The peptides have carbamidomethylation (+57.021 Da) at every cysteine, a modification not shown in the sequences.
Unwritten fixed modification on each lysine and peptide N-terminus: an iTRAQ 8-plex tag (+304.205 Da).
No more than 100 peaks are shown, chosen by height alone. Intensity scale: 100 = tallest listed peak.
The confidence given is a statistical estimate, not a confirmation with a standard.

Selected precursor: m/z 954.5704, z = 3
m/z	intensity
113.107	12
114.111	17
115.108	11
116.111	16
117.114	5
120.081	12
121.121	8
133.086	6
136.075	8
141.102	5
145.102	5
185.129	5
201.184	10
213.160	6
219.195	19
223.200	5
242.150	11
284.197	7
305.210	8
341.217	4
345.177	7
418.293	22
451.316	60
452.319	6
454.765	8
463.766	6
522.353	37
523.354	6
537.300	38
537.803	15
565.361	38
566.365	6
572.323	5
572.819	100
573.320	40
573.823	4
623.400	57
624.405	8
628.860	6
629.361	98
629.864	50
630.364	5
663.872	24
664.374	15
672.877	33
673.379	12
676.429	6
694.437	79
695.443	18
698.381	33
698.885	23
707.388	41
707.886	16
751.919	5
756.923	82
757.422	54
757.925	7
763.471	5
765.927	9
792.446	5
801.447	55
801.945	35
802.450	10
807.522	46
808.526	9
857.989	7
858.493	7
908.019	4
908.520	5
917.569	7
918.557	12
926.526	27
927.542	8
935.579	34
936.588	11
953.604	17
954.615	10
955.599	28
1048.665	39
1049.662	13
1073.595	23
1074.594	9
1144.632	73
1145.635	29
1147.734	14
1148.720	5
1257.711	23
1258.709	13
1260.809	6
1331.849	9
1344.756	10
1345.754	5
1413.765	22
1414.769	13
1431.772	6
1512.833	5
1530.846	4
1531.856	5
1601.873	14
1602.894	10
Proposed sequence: LFPTYFALSSVALVLQLATAK (secure)
Chemical formula: C123[13C]14H221N29[15N]2O34; Monoisotopic mass: 2860.6928 Da; Mass error: -1.2 ppm; Backbone bonds with an ion: 19 of 20; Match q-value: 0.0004; Source protein: TMEM205-like domain-containing protein (PHATRDRAFT_40063, B7GAD5); Organism: Phaeodactylum tricornutum; Neutral mass: 2860.689 Da
Marked peaks: 113.11 (tag reporter); 114.11 (tag reporter); 115.11 (tag reporter); 116.11 (tag reporter); 117.11 (tag reporter); 121.12 (tag reporter); 136.08 (imm. Y); 185.13 (AL internal); 213.16 (LV internal); 242.15 (LQ internal); 284.20 (VAL internal); 305.21 (cleaved tag); 341.22 (VLQ internal); 345.18 (SSVA internal); 418.29 (b1); 451.32 (y1); 452.32 (y1 isotope); 522.35 (y2); 523.35 (y2 isotope); 565.36 (b2); 566.37 (b2 isotope); 623.40 (y3); 624.41 (y3 isotope); 676.43 (y4-18); 694.44 (y4); 695.44 (y4 isotope); 763.47 (b4); 807.52 (y5); 808.53 (y5 isotope); 917.57 (y6-18); 918.56 (y6-17); 926.53 (b5); 935.58 (y6); 936.59 (y6 isotope); 1048.67 (y7); 1049.66 (y7 isotope); 1073.60 (b6); 1074.59 (b6 isotope); 1144.63 (b7); 1145.64 (b7 isotope); 1147.73 (y8); 1257.71 (b8); 1258.71 (b8 isotope); 1260.81 (y9); 1331.85 (y10); 1344.76 (b9); 1345.75 (b9 isotope); 1413.77 (b10-18); 1414.77 (b10-18 isotope); 1431.77 (b10); 1512.83 (b11-18); 1530.85 (b11); 1531.86 (b11 isotope); 1601.87 (b12)

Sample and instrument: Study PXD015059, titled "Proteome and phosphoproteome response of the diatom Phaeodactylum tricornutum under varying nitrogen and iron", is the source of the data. Organism(s): Phaeodactylum tricornutum. The sample: material: cells. The digest was prepared with trypsin. Tandem mass spectra were obtained on LTQ Orbitrap Velos.